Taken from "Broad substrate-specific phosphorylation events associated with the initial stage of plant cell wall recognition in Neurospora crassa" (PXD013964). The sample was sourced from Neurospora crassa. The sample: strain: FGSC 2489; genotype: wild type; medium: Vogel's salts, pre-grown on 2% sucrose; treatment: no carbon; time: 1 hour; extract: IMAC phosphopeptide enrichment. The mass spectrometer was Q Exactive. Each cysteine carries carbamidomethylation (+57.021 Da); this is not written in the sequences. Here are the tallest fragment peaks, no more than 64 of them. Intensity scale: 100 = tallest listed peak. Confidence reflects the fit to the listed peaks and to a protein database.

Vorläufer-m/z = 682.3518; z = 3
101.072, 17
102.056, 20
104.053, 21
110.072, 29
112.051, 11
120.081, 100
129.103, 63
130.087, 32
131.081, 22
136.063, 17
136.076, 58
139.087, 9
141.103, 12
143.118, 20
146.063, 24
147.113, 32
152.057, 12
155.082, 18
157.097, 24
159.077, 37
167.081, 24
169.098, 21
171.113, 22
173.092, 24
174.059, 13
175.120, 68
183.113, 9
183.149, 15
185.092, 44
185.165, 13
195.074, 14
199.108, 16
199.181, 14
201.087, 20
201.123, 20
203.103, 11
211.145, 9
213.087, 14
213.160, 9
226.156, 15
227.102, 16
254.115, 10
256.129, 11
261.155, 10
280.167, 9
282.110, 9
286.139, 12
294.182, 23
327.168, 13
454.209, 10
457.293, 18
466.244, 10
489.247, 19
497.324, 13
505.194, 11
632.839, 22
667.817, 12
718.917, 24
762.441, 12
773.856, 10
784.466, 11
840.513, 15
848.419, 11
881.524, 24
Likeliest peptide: unknown
Measured neutral mass: 2044.034 Da